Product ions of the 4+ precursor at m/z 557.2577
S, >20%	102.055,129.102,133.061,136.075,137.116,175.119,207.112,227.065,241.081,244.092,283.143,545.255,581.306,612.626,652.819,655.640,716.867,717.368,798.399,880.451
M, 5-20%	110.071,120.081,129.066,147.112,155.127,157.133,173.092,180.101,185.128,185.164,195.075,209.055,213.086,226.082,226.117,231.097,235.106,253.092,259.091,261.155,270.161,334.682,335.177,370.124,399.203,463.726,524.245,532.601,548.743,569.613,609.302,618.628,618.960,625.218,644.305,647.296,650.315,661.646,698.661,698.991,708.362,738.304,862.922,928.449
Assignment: DQEEEYKSKYEEEAHRR (prob. 99%)
Mods: none | Chemical formula: C93H140N28O36 | Calculated mass: 2224.9985 Da | Mass error: +1.4 ppm | Matched intensity: 50% | Bonds covered: 13 of 16 | Species: Homo sapiens | Stretches of unproven order: D1-Q2, A14-R16
Peak annotations: immonium E 102.055; immonium H 110.071; immonium Y 136.075; y1+ 175.119; b2-H2O+ 226.082; b2-NH3+ 227.065; EE-CO internal 231.097; EE-H2O internal 241.081; b2+ 244.092; EE internal 259.091; y4++ 270.161; y5++ 334.682; y6++ 399.203; y7++ 463.726; y12+++ 532.601; y8++ 545.255; y9++ 609.302; y14+++ 618.628; y14+++ iso1 618.960; y10-NH3++ 644.305; y10++ 652.819; y15+++ 661.646; y11++ 716.867; y11++ iso1 717.368; y12++ 798.399; y13++ 862.922

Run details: The sample originates from Homo sapiens. Enzymatic digestion was performed using trypsin. Fragmented using HCD.